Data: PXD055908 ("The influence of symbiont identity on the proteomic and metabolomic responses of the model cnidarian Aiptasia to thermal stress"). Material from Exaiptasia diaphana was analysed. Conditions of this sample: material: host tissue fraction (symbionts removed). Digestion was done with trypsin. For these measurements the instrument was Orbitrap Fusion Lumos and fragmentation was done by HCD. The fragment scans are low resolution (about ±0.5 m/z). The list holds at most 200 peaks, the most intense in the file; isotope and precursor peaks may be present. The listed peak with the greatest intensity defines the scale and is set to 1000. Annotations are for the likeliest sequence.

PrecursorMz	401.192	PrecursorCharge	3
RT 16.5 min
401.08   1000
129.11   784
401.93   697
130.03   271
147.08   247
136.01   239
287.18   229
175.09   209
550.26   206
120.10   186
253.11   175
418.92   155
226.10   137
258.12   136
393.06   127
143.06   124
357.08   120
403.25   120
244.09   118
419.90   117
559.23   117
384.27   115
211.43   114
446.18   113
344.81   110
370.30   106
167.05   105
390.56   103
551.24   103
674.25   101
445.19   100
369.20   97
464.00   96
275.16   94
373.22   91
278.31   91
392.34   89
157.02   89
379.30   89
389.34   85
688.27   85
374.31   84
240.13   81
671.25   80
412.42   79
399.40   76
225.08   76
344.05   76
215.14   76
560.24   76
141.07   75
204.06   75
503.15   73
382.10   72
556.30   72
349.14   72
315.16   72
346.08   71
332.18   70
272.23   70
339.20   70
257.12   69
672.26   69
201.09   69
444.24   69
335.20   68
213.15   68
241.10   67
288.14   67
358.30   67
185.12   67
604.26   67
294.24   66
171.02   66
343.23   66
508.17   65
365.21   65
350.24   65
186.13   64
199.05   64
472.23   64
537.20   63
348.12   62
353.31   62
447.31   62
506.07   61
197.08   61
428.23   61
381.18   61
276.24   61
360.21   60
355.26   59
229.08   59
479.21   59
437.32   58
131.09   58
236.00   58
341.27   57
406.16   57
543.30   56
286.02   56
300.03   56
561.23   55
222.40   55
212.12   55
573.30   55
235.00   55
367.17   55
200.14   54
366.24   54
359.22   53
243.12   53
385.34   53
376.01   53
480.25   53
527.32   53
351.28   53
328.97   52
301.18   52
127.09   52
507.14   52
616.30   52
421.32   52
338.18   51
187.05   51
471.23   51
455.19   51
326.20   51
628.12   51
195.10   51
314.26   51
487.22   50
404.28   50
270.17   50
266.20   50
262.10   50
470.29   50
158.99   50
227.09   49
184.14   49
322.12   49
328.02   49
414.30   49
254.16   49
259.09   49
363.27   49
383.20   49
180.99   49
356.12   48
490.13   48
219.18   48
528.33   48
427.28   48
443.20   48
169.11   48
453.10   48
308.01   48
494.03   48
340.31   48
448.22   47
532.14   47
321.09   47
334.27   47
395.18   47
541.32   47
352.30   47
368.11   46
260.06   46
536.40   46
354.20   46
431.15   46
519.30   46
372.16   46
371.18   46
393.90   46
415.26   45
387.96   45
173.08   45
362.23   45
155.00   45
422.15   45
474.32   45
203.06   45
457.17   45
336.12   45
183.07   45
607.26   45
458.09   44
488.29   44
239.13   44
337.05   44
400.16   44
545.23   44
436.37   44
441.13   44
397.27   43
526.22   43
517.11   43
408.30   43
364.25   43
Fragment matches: y1+ at 147.08, y2+ at 275.16, y4++ at 244.09, y7++ at 472.23, b4+ at 559.23, y1-H2O+ at 129.11, Y immonium at 136.01
Call: (+42.01)-SEYHRPDQK (prob. 99%)
Calculated mass: 1200.5523 Da
Matched intensity: 10%
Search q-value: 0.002
Source protein: transketolase (A0A913XI36)
Position in protein: 2-10
Neutral mass: 1200.554 Da
Residues whose order the peaks leave open: S1-E2, Y3-H4, P6-D7